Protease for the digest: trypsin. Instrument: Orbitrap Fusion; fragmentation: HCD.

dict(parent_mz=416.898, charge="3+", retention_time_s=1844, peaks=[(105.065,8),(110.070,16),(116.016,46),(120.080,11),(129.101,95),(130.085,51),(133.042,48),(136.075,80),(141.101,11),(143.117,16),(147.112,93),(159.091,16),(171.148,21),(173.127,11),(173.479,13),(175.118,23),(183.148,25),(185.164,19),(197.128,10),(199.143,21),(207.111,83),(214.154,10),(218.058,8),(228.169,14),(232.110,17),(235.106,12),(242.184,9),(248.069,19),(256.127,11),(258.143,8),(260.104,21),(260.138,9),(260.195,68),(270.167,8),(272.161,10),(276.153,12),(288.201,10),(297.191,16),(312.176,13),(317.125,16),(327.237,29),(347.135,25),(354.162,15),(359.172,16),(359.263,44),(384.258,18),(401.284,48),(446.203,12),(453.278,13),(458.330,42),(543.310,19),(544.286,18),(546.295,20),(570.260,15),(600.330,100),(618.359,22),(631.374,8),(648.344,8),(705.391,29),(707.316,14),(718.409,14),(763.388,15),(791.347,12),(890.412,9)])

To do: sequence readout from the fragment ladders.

Precursor record: m/z 416.898 | charge 3+ | neutral mass 1247.672 Da.

With water plus a proton (19.018) as the starting point, the y ladder from the C-terminus reads:
y1 147.112: +128.094 = K
y2 260.195: +113.083 = L/I
y3 359.263: +99.068 = V
y4 458.330: +99.067 = V
y5 618.359: +160.029 = C(+57.02)
y6 705.391: +87.032 = S
Taking the last y ion from MH+ leaves 543.29 = a gap of unknown composition

b ladder (N-terminus first), start = proton (1.007):
b2 228.169: +227.162 = a gap that fits K + V (order open)
b3 327.237: +99.068 = V
b4 384.258: +57.021 = G
b5 544.286: +160.028 = C(+57.02)
b7 791.347: +247.061 = a gap that fits C(+57.02) + S (order open)
b8 890.412: +99.065 = V
From the end of the b ladder to the whole peptide (MH+, less water): 340.26 = a gap of unknown composition

Partial sequence: [gap 227.162]VGC(cam)SC(cam)VVLK. Mass does not tell L from I, so L stands for either.

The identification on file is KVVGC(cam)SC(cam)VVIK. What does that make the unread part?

KV weighs 227.163, for the gap of 227.162.
Peptide mass: 1247.673 Da (calculated).

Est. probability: 99%
Peak labels: y1 = 147.112, y2 = 260.195, y3 = 359.263, y4 = 458.330, y5 = 618.359, y6 = 705.391, b2 = 228.169, b3 = 327.237, b4 = 384.258, b5 = 544.286, b7 = 791.347, b8 = 890.412, y1-H2O = 129.101, y1-NH3 = 130.085, y2-H2O = 242.184, int. VGC(cam) = 317.125, int. SC(cam)V = 347.135, int. C(cam)VV = 359.172, C(cam) immonium = 133.042
Likely interfering peptide: AYGPGLEK, 2+, precursor 417.72. Ions: b2 = 235.106, y2 = 276.153, b5 = 446.203, y5 = 543.310, y6 = 600.330, y7 = 763.388